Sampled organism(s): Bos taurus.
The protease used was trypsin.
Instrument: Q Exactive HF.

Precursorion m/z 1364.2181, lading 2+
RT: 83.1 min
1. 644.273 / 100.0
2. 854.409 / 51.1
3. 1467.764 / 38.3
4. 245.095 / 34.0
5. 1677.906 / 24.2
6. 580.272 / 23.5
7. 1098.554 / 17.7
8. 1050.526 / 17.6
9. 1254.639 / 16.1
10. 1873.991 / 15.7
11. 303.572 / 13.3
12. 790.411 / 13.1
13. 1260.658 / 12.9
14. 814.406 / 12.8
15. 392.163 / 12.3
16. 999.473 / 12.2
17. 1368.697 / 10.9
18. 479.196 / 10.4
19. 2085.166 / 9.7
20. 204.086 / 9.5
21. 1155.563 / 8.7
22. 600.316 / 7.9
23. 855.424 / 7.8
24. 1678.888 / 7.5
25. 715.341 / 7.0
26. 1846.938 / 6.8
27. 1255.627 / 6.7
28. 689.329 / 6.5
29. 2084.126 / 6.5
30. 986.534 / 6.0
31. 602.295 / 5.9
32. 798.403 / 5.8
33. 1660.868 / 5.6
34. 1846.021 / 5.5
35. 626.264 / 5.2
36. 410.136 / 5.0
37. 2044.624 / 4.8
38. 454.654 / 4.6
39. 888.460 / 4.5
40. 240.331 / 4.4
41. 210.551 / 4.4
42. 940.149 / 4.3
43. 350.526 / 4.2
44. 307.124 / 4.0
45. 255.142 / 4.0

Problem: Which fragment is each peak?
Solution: internal PM(+15.99) 245.095, internal PM(+15.99)F 392.163, internal PM(+15.99)FS 479.196, y5-CH4SO 580.272, b5 600.316, internal PLPM(+15.99)F 602.295, y5-H2O 626.264, y5 644.273, internal PLPM(+15.99)FS 689.329, b6 715.341, y7-CH4SO 790.411, b7 814.406, y7 854.409, y9-CH4SO 986.534, b9 999.473, y9 1050.526, b10 1098.554, b11 1155.563, b12 1254.639, y11 1260.658, b13 1368.697, b14 1467.764, b16-NH3 1660.868, b16 1677.906, a18 1846.021, b18 1873.991, b20 2084.126

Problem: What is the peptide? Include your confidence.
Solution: YSHLVDVGQVGVNVPIPVPLPM(+15.99)FSF, probability 98%

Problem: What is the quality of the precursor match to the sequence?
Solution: m/z (calc) = 1364.2144; error = +2.7 ppm.

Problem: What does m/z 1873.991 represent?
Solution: m/z 1873.991: b18, the first 18 residues (YSHLVDVGQVGVNVPIPV), charge 1+.